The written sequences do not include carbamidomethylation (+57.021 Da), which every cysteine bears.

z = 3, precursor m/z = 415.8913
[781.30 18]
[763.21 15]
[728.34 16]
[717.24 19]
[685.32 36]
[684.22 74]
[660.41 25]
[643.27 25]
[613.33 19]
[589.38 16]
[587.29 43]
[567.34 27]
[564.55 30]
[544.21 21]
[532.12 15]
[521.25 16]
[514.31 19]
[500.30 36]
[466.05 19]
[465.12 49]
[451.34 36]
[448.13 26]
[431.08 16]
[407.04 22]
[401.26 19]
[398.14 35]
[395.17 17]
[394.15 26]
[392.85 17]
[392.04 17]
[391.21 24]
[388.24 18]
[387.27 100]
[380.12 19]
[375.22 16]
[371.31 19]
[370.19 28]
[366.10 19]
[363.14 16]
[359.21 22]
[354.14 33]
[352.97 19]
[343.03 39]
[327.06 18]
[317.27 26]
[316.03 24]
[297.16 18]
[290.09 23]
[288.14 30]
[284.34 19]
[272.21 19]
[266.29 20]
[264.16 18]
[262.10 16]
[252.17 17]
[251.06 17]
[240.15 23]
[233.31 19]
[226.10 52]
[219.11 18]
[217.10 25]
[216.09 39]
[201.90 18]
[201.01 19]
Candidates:
- APAPQPPSLPDR, confident
Chemical formula: C55H88N16O17; Monoisotopic mass: 1244.6513 Da; Backbone bonds with an ion: 7 of 11; From protein: Synaptopodin (SYNPO, Q8N3V7); Residues: 513-524; Species: Homo sapiens; Measured neutral mass: 1244.652 Da
Labelled peaks:
[781.30 18] = ?
[763.21 15] = ?
[728.34 16] = b8-H2O
[717.24 19] = ?
[685.32 36] = y6+i
[684.22 74] = y6
[660.41 25] = ?
[643.27 25] = ?
[613.33 19] = ?
[589.38 16] = ?
[587.29 43] = y5
[567.34 27] = ?
[564.55 30] = ?
[544.21 21] = ?
[532.12 15] = ?
[521.25 16] = ?
[514.31 19] = ?
[500.30 36] = y4
[466.05 19] = b5+i
[465.12 49] = b5
[451.34 36] = ?
[448.13 26] = ?
[431.08 16] = ?
[407.04 22] = ?
[401.26 19] = ?
[398.14 35] = ?
[395.17 17] = ?
[394.15 26] = ?
[392.85 17] = ?
[392.04 17] = ?
[391.21 24] = y7(2+)
[388.24 18] = y3+i
[387.27 100] = y3
[380.12 19] = ?
[375.22 16] = ?
[371.31 19] = ?
[370.19 28] = y3-NH3
[366.10 19] = ?
[363.14 16] = ?
[359.21 22] = ?
[354.14 33] = ?
[352.97 19] = ?
[343.03 39] = y6(2+)
[327.06 18] = ?
[317.27 26] = ?
[316.03 24] = ?
[297.16 18] = ?
[290.09 23] = y2
[288.14 30] = ?
[284.34 19] = ?
[272.21 19] = ?
[266.29 20] = ?
[264.16 18] = ?
[262.10 16] = ?
[252.17 17] = ?
[251.06 17] = ?
[240.15 23] = b3
[233.31 19] = ?
[226.10 52] = ?
[219.11 18] = ?
[217.10 25] = ?
[216.09 39] = ?
[201.90 18] = ?
[201.01 19] = ?

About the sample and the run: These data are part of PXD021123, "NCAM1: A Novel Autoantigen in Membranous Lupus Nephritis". Source organism: Homo sapiens. Digestion enzyme: trypsin. Spectra were acquired on Orbitrap Fusion Lumos. Fragment m/z values are accurate only to about 0.5.